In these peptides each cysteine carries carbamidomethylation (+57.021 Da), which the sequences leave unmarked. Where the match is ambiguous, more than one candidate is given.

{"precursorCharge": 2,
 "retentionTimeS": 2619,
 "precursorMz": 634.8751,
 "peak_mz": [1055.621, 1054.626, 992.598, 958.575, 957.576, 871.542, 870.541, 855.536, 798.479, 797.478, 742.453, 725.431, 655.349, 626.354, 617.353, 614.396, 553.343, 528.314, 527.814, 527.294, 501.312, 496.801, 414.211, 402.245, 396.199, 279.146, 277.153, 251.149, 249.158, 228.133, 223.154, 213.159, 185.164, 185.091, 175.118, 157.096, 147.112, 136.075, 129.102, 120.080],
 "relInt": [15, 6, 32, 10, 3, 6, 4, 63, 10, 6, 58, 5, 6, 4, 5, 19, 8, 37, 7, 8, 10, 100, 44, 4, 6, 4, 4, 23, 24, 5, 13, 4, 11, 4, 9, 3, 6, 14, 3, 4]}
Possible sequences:
1) YIHLQLVNIR: firm
Theoretical neutral mass: 1267.7401 Da | Mass error: -3.5 ppm | Matched intensity: 77% | Bond coverage: 8 of 9 | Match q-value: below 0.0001 | Source protein: Vitellogenin-2 (vit-2, P05690) | Protein's organism: Caenorhabditis elegans | Observed mass: 1267.736 Da
Peak labels: y8++ = 496.80, y7 = 855.54, y6 = 742.45, b3 = 414.21, y8 = 992.60, a2 = 249.16, internal IH = 251.15, y5 = 614.40, imm Y = 136.08, internal IH-CO = 223.15, internal LV-CO = 185.16, y4 = 501.31, y1 = 175.12, y9++ = 553.34, b4 = 527.29, b3-H2O = 396.20, b5 = 655.35, y6-NH3 = 725.43, internal NI = 228.13, b2 = 277.15, internal LV = 213.16, y3 = 402.25

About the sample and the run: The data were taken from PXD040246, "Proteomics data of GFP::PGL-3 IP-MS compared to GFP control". Sample origin: Caenorhabditis elegans. Sample conditions: material: embryos; treatment: heat stress (26 °C); extract: GFP-Trap immunoprecipitation. Peptides were generated by digestion with trypsin. Data were collected with HCD fragmentation on Orbitrap Exploris 480.